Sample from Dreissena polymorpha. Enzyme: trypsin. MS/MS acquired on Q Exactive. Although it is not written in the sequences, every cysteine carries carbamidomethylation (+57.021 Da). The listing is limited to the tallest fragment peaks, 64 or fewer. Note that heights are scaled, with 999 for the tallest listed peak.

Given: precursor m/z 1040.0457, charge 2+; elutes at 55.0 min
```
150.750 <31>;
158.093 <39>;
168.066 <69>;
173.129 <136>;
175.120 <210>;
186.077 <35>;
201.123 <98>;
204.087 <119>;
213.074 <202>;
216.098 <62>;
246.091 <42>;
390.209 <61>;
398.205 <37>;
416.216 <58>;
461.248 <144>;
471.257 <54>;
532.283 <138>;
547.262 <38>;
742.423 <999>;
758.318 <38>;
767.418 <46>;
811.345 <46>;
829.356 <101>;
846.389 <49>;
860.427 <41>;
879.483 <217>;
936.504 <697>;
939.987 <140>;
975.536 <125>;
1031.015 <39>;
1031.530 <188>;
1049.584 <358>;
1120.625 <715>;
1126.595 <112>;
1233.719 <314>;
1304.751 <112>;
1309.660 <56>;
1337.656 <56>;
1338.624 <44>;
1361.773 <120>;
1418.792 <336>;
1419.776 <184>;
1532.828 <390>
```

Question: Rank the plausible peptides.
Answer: SITNMNGGAIALGHPLAASGAR (secure, 99%)

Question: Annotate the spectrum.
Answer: y8 = 742.423, y12 = 1120.625, y10 = 936.504, y17 = 1532.828, y11 = 1049.584, y16 = 1418.792, y13 = 1233.719, y9 = 879.483, y1 = 175.120, parent-NH3++ = 1031.530, y5 = 461.248, y20++ = 939.987, y6 = 532.283, a2 = 173.129, y15 = 1361.773, y14 = 1304.751, b9-NH3 = 829.356, b2 = 201.123, internal-TN = 216.098, y4 = 390.209, b4 = 416.216, b14 = 1337.656, b9 = 846.389, internal-NM = 246.091, y1-NH3 = 158.093, b8-NH3 = 758.318, b5 = 547.262, b4-H2O = 398.205

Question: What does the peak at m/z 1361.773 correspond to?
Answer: m/z 1361.773 corresponds to y15, i.e. the last 15 residues (GAIALGHPLAASGAR), charge 1+.

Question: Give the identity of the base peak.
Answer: The peak at m/z 742.423 comes from y8, that is, the last 8 residues (PLAASGAR), charge 1+.

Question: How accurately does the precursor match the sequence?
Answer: Calculated m/z 1040.0418 implies an error of +3.7 ppm.

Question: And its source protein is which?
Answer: Mitochondrial 3-ketoacyl-coa thiolase (DPMN_008950, A0A9D4N0A8), residues 342 to 363.